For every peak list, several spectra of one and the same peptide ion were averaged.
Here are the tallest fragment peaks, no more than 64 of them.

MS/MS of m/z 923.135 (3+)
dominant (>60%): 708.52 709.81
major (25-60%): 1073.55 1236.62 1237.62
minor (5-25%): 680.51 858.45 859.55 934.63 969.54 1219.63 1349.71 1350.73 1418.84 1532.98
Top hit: RLTSLHPEIEELLYSQTENTEHK, 90%
Theoretical neutral mass: 2766.3824 Da; From protein: Sucrose synthase 2 (SUS1, P49036); Residues: 545-567; Order taken from the database: R1-H6, P7-E8, I9-L12, S15-Q16, T17-K23
Explained peaks:
680.51	a6
708.52	b6
709.81	b12 2+
858.45	y7
859.55	y7 M+1
934.63	b8
969.54	y8-NH3
1073.55	y9
1219.63	y10-NH3
1236.62	y10
1237.62	y10 M+1
1349.71	y11
1350.73	y11 M+1
1418.84	b12

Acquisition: The sample derives from Zea mays. Note that fragmentation was by HCD. The fragment scans are low resolution (about ±0.5 m/z).